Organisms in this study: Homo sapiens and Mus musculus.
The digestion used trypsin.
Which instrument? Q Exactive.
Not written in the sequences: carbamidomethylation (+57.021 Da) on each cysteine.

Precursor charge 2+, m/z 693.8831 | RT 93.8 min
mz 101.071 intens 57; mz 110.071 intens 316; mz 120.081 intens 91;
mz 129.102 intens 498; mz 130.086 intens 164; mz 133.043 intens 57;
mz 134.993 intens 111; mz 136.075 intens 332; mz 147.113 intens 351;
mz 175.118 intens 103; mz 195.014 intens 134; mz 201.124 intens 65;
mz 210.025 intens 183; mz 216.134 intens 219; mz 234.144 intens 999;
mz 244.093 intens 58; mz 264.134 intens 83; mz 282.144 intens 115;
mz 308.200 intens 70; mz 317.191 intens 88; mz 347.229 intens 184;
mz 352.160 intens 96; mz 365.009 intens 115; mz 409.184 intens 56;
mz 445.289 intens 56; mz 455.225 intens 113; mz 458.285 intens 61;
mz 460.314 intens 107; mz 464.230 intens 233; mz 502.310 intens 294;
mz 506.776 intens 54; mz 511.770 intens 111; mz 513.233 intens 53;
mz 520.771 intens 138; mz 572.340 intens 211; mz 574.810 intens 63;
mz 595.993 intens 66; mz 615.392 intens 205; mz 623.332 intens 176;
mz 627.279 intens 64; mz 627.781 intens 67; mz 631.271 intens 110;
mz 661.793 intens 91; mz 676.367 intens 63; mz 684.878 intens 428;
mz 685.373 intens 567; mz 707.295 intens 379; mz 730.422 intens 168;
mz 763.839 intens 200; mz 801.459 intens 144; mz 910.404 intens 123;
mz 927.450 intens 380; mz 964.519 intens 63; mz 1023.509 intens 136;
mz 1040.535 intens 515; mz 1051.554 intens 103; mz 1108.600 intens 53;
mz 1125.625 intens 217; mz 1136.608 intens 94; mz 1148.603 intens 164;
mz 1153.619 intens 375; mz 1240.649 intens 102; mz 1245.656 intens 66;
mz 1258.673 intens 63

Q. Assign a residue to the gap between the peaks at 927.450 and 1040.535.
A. That is a gap of 113.085, so it matches leucine or isoleucine (L/I) (residue mass 113.084).

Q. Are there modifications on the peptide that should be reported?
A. No, none.

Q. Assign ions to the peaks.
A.
147.113 → y1 +K
234.144 → y2 +S
347.229 → y3 +I
460.314 → y4 +L
458.285 → y8++
572.340 → y10++ +LD
244.093 → b2 +QD
927.450 → b8
464.230 → b8++
1040.535 → b9 +L
520.771 → b9++
1153.619 → b10 +I
1240.649 → b11 +S
129.102 → y1-H2O
130.086 → y1-NH3
216.134 → y2-H2O
455.225 → b8-H2O++
1023.509 → b9-NH3
511.770 → b9-H2O++
101.071 → a1
1125.625 → a10
684.878 → precursor-H2O++
685.373 → precursor-NH3++
201.124 → int(IS)

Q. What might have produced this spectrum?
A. QDLDRGLELISK - confident, 99%